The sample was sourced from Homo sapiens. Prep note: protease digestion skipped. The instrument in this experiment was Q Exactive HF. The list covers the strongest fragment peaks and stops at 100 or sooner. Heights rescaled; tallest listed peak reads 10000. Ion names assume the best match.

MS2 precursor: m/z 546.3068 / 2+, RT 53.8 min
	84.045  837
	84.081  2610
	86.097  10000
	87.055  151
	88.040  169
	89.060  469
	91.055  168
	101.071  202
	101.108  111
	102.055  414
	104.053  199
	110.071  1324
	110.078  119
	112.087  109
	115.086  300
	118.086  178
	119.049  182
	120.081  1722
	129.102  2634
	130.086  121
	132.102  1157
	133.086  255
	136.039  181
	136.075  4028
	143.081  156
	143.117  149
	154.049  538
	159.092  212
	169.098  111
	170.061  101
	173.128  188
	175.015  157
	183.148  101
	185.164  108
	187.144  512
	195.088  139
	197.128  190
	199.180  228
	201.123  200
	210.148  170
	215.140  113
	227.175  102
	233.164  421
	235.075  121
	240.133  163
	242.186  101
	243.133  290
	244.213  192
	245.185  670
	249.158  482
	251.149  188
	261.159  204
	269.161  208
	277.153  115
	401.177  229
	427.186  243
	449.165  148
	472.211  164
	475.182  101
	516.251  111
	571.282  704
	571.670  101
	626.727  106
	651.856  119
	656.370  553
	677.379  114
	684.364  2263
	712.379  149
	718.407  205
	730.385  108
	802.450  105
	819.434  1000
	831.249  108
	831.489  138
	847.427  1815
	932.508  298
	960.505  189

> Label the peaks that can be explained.
y1 (132.102), y2 (245.185), b3 (401.177), b4 (472.211), b5 (571.282), b6 (684.364), b7 (847.427), b8 (960.505), y2-H2O (227.175), a6 (656.370), a7 (819.434), LY-CO internal (249.158), LY internal (277.153), imm. E-H2O (84.045), imm. L/I (86.097), imm. D (88.040), imm. E (102.055), imm. R-NH3 (112.087), imm. Y (136.075)

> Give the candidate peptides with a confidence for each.
REDAVLYLL
Estimated confidence: 99%

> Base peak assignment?
What appears at m/z 86.097 is imm. L/I, namely the immonium ion of leucine or isoleucine.

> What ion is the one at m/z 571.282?
What appears at m/z 571.282 is b5, namely the first 5 residues (REDAV), charge 1+.

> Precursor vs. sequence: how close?
That is an error of -2.9 ppm, since the calculated m/z is 546.3084.

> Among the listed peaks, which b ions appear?
b3, b4, b5, b6, b7 and b8.